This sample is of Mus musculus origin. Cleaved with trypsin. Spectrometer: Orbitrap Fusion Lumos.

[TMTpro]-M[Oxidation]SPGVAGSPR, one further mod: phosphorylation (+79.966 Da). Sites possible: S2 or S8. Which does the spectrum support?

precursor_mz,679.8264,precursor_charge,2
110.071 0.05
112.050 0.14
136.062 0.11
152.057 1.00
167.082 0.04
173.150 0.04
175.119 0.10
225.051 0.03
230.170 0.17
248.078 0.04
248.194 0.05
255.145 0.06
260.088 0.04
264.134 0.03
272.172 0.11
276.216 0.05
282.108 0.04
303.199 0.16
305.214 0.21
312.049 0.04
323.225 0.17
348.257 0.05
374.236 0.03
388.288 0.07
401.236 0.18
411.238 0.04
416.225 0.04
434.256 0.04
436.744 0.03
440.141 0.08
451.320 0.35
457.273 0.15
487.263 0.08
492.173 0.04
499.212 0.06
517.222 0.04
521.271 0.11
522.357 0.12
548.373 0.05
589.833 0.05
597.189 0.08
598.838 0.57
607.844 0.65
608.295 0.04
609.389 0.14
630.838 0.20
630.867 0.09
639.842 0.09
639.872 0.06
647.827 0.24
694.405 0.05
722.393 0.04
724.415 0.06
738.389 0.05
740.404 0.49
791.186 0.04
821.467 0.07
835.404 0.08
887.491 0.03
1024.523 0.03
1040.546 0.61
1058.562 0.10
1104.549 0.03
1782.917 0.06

y(4) at 416.225, y(5) at 487.263 and y(8) at 740.404 will fit S2 but will not fit S8. The site turns out to be S2: [TMTpro]-M[Oxidation]S[Phospho]PGVAGSPR.

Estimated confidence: secure
Peaks accounted for:
175.12,y(1)
255.15,y(2)-NH3
272.17,y(2)
305.21,cleaved tag
416.23,y(4)
487.26,y(5)
521.27,b(2)-H3PO4
630.84,precursor-H3PO4(2+)
647.83,precursor-CH4SO(2+)
722.39,y(8)-H2O
740.40,y(8)